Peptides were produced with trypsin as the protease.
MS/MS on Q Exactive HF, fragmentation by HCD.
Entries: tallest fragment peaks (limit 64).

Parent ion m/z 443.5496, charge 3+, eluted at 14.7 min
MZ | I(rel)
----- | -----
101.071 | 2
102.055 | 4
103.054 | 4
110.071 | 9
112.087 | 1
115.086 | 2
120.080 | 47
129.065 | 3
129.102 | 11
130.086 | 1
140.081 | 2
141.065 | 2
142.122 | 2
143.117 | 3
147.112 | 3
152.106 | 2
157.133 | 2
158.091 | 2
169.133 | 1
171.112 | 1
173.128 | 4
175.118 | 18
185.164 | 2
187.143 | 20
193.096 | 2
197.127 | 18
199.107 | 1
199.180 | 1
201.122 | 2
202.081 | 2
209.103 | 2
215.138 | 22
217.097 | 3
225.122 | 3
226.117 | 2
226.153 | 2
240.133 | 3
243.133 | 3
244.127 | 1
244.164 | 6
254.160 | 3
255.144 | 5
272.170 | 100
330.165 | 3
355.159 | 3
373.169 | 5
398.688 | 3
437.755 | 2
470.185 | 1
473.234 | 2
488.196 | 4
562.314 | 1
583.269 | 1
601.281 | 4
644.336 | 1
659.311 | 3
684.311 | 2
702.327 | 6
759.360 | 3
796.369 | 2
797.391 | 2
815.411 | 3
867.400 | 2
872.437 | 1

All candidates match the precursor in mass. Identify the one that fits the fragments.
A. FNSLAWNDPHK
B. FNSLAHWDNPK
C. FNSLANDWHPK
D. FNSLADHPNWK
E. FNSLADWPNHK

Selected: B, FNSLAHWDNPK.

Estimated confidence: very high
Peaks accounted for:
147.11,y1
244.16,y2
473.23,y4
659.31,y5
796.37,y6
398.69,y6²⁺
867.40,y7
129.10,y1-H2O
130.09,y1-NH3
226.15,y2-H2O
110.07,H immonium
120.08,F immonium